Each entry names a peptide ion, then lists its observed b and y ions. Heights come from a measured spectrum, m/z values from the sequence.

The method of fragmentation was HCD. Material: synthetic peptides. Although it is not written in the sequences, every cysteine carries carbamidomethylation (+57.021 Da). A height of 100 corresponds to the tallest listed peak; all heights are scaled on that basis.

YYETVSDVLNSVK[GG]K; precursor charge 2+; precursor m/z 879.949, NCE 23
147.113 = 16 <y1>
327.134 = 22 <b2>
389.251 = 11 <y2>
456.177 = 22 <b3>
557.224 = 19 <b4>
575.351 = 9 <y4>
656.293 = 22 <b5>
689.394 = 23 <y5>
716.886 = 23 <y12²⁺>
798.417 = 9 <y13²⁺>
802.478 = 25 <y6>
901.547 = 16 <y7>
957.420 = 7 <b8>
1016.573 = 24 <y8>
1103.605 = 100 <y9>
1184.547 = 6 <b10>
1202.674 = 24 <y10>
1303.722 = 27 <y11>
1432.764 = 12 <y12>

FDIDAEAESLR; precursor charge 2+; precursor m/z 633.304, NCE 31
175.119 = 21 <y1>
263.103 = 53 <b2>
288.203 = 3 <y2>
375.235 = 15 <y3>
376.187 = 3 <b3>
491.214 = 11 <b4>
504.278 = 14 <y4>
562.251 = 4 <b5>
575.315 = 36 <y5>
704.357 = 44 <y6>
775.394 = 57 <y7>
890.421 = 100 <y8>
1003.505 = 42 <y9>
1118.532 = 14 <y10>

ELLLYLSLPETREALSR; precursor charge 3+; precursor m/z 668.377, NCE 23
243.134 = 16 <b2>
356.218 = 18 <b3>
416.735 = 1 <y7²⁺>
469.302 = 8 <b4>
529.783 = 20 <y9²⁺>
586.325 = 12 <y10²⁺>
629.841 = 51 <y11²⁺>
632.365 = 7 <b5>
686.383 = 67 <y12²⁺>
745.449 = 3 <b6>
767.915 = 100 <y13²⁺>
824.457 = 42 <y14²⁺>
832.482 = 1 <b7>
880.999 = 25 <y15²⁺>

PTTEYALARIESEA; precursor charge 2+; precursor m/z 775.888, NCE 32
199.108 = 52 <b2>
219.098 = 2 <y2>
300.155 = 16 <b3>
306.130 = 8 <y3>
429.198 = 47 <b4>
435.172 = 2 <y4>
502.264 = 8 <b9²⁺>
548.256 = 3 <y5>
558.806 = 4 <b10²⁺>
592.261 = 12 <b5>
623.327 = 11 <b11²⁺>
663.298 = 12 <b6>
666.843 = 4 <b12²⁺>
704.357 = 25 <y6>
731.365 = 6 <b13²⁺>
775.394 = 68 <y7>
776.383 = 29 <b7>
847.420 = 1 <b8>
888.479 = 62 <y8>
959.516 = 100 <y9>
1003.521 = 11 <b9>
1116.605 = 6 <b10>
1122.579 = 96 <y10>
1245.647 = 12 <b11>
1251.622 = 41 <y11>
1332.679 = 4 <b12>
1352.669 = 76 <y12>
1453.717 = 39 <y13>

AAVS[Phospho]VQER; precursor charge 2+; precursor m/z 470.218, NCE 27
143.081 = 47 <b2>
175.119 = 33 <y1>
242.150 = 14 <b3>
304.162 = 19 <y2>
399.181 = 59 <y6²⁺>
432.220 = 59 <y3>
434.700 = 18 <y7²⁺>
531.289 = 29 <y4>
698.287 = 100 <y5>
797.355 = 15 <y6>
868.392 = 5 <y7>

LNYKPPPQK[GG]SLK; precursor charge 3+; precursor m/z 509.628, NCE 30
147.113 = 5 <y1>
228.134 = 20 <b2>
260.197 = 1 <y2>
308.676 = 3 <b5²⁺>
347.229 = 5 <y3>
357.203 = 5 <b6²⁺>
391.198 = 3 <b3>
405.729 = 2 <b7²⁺>
407.743 = 4 <y6²⁺>
456.269 = 14 <y7²⁺>
504.795 = 100 <y8²⁺>
568.843 = 20 <y9²⁺>
589.367 = 13 <y4>
616.345 = 4 <b5>
650.375 = 12 <y10²⁺>
707.396 = 38 <y11²⁺>
713.398 = 2 <b6>
717.425 = 7 <y5>
814.478 = 25 <y6>
911.531 = 18 <y7>
1008.584 = 80 <y8>
1136.679 = 2 <y9>

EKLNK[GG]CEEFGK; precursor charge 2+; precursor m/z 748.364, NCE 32
147.113 = 34 <y1>
204.134 = 100 <y2>
258.145 = 21 <b2>
351.203 = 80 <y3>
371.229 = 46 <b3>
480.245 = 29 <y4>
485.272 = 8 <b4>
506.232 = 4 <y7²⁺>
563.253 = 8 <y8²⁺>
573.266 = 3 <b8²⁺>
609.288 = 24 <y5>
619.795 = 9 <y9²⁺>
683.843 = 26 <y10²⁺>
727.410 = 12 <b5>
769.319 = 67 <y6>
887.440 = 5 <b6>
1011.456 = 52 <y7>
1016.483 = 11 <b7>
1125.499 = 78 <y8>
1145.526 = 19 <b8>
1238.583 = 75 <y9>
1292.594 = 14 <b9>
1349.615 = 8 <b10>

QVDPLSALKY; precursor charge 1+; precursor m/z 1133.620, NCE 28
228.134 = 1 <b2>
310.176 = 8 <y2>
343.161 = 6 <b3>
423.260 = 4 <y3>
494.297 = 5 <y4>
553.298 = 6 <b5>
581.329 = 14 <y5>
640.330 = 8 <b6>
711.367 = 31 <b7>
791.466 = 100 <y7>
824.451 = 39 <b8>
906.493 = 12 <y8>
952.546 = 9 <b9>
1005.562 = 2 <y9>

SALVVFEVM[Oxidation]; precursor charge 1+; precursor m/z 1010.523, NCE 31
159.076 = 6 <b2>
166.053 = 30 <y1>
265.122 = 59 <y2>
272.160 = 84 <b3>
371.229 = 100 <b4>
394.164 = 6 <y3>
470.297 = 38 <b5>
541.233 = 25 <y4>
617.366 = 15 <b6>
640.301 = 6 <y5>
746.408 = 15 <b7>

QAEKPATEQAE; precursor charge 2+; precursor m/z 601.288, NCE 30
148.060 = 82 <y1>
200.103 = 24 <b2>
219.098 = 100 <y2>
329.146 = 40 <b3>
347.156 = 17 <y3>
428.214 = 16 <b8²⁺>
476.199 = 5 <y4>
492.243 = 18 <b9²⁺>
527.762 = 15 <b10²⁺>
537.259 = 5 <y10²⁺>
577.246 = 7 <y5>
726.378 = 15 <b7>
745.336 = 24 <y7>
855.421 = 43 <b8>
873.431 = 12 <y8>
983.479 = 20 <b9>
1002.474 = 20 <y9>
1073.511 = 10 <y10>